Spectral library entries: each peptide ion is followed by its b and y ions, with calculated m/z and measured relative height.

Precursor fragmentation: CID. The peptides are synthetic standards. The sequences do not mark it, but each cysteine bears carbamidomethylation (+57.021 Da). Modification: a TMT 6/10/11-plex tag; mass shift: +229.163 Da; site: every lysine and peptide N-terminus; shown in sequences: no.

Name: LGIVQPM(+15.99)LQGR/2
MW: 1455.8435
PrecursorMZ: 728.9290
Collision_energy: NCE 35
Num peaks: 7
343.254 33 b1
400.276 33 b2
513.360 67 b3
612.428 67 b4
740.487 100 b5
944.498 33 y8
1114.604 67 y10

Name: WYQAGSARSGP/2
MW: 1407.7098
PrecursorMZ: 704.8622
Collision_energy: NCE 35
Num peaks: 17
260.124 2 y3
415.709 3 y9(2+)
416.225 41 y4
487.262 6 y5
574.294 8 y6
575.304 62 b8(2+)
579.313 29 b2
618.820 15 b9(2+)
631.316 28 y7
647.331 29 b10(2+)
707.371 11 b3
778.409 27 b4
830.411 28 y9
835.430 13 b5
922.462 16 b6
993.475 100 y10
1236.632 3 b9

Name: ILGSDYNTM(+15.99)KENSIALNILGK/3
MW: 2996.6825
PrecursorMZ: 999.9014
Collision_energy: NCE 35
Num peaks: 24
343.254 33 b1
376.276 17 y1
433.297 67 y2
456.338 17 b2
546.381 67 y3
659.465 33 y4
715.419 100 b5
773.508 67 y5
879.548 33 y12(2+)
886.592 50 y6
920.979 17 b12(2+)
957.629 83 y7
964.495 33 b13(2+)
1056.556 67 b15(2+)
1070.714 17 y8
1113.098 50 b16(2+)
1142.143 83 y16(2+)
1157.745 17 y9
1170.120 50 b17(2+)
1226.661 17 b18(2+)
1240.608 17 b9
1271.788 67 y10
1283.204 33 b19(2+)
1328.225 33 y20(2+)

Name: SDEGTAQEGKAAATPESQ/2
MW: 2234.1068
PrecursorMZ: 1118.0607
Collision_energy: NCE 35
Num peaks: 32
432.229 16 b2
460.204 14 y4
561.251 17 y5
618.293 3 b4
659.346 3 y11(2+)
703.326 2 y7
719.341 5 b5
723.375 1 y12(2+)
731.383 18 b10(2+)
766.901 17 b11(2+)
774.363 1 y8
790.378 7 b6
802.420 50 b12(2+)
837.928 62 y15(2+)
888.462 100 b14(2+)
918.437 10 b7
936.989 4 b15(2+)
1001.510 46 b16(2+)
1045.026 33 b17(2+)
1047.479 25 b8
1131.621 1 y9
1188.642 25 y10
1317.685 7 y11
1445.743 3 y12
1461.759 11 b10
1516.781 3 y13
1532.796 8 b11
1603.833 4 b12
1674.870 19 b13
1775.918 12 b14
1803.892 8 y16
1918.919 2 y17

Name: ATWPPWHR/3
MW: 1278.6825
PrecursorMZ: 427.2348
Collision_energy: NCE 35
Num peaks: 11
175.119 4 y1
298.159 6 y4(2+)
301.207 1 b1
312.178 5 y2
346.685 100 y5(2+)
402.255 12 b2
498.257 13 y3
553.293 7 b7(2+)
588.334 94 b3
595.310 88 y4
692.363 10 y5

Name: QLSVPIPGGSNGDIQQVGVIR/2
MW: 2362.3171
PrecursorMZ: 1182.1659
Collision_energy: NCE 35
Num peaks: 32
358.229 11 b1
444.293 4 y4
471.313 19 b2
543.361 2 y5
558.345 43 b3
657.413 60 b4
671.420 2 y6
748.894 8 y15(2+)
754.466 9 b5
799.478 3 y7
853.963 2 y17(2+)
867.550 52 b6
912.562 32 y8
1021.624 1 b8
1027.589 1 y9
1078.646 2 b9
1084.611 3 y10
1165.678 4 b10
1198.654 2 y11
1279.721 1 b11
1285.686 3 y12
1342.707 4 y13
1399.729 4 y14
1451.769 17 b13
1496.782 88 y15
1564.853 2 b14
1609.866 2 y16
1692.912 2 b15
1706.918 100 y17
1805.987 6 y18
1893.019 9 y19
1920.039 2 b17

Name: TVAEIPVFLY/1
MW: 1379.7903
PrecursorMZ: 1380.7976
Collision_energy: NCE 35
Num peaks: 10
430.286 6 b2
501.323 9 b3
630.366 68 b4
638.355 3 y5
743.450 100 b5
751.439 1 y6
840.503 6 b6
939.571 23 b7
1086.640 34 b8
1199.724 51 b9

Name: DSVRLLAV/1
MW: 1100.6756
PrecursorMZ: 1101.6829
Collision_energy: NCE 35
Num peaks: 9
432.229 2 b2
531.298 2 b3
571.393 2 y5
670.461 8 y6
687.399 8 b4
757.493 100 y7
800.483 7 b5
913.567 12 b6
984.604 17 b7

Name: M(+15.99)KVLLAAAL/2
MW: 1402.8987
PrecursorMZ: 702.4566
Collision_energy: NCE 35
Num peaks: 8
473.812 4 b4(2+)
530.354 11 b5(2+)
565.872 20 b6(2+)
571.381 1 y6
601.391 39 b7(2+)
636.909 44 b8(2+)
670.450 100 y7
946.616 1 b4

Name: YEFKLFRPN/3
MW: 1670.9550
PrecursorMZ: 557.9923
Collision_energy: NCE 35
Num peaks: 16
230.114 51 y2
386.215 6 y3
393.234 12 b1
502.316 6 y6(2+)
513.805 100 b4(2+)
522.276 73 b2
533.283 12 y4
570.347 73 b5(2+)
575.850 61 y7(2+)
640.372 27 y8(2+)
643.881 59 b6(2+)
646.367 10 y5
669.345 4 b3
721.932 82 b7(2+)
770.458 4 b8(2+)
1286.755 2 b6

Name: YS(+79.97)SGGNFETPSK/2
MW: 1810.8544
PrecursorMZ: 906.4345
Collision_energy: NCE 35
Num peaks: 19
376.276 18 y1
393.234 14 b1
463.308 15 y2
560.232 100 b2
647.264 1 b3
661.408 83 y4
704.285 5 b4
761.307 10 b5
790.451 22 y5
875.350 23 b6
937.519 22 y6
1022.418 14 b7
1051.562 12 y7
1108.584 14 y8
1151.461 44 b8
1165.605 19 y9
1252.508 58 b9
1419.635 5 y11
1436.593 3 b11

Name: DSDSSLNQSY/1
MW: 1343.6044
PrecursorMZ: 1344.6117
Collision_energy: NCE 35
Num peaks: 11
432.229 5 b2
547.256 70 b3
634.288 15 b4
721.320 28 b5
798.363 2 y7
834.404 38 b6
913.390 1 y8
948.447 63 b7
1000.422 4 y9
1076.506 100 b8
1163.538 65 b9

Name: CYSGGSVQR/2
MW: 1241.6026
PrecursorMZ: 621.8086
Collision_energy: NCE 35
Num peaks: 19
175.119 2 y1
245.143 2 y4(2+)
302.164 2 y6(2+)
303.178 2 y2
345.680 5 y7(2+)
390.201 55 b1
402.246 4 y3
489.278 4 y4
546.299 10 y5
553.264 42 b2
603.321 100 y6
640.296 28 b3
690.353 45 y7
697.318 12 b4
754.339 18 b5
841.371 61 b6
853.416 85 y8
940.440 58 b7
1068.498 56 b8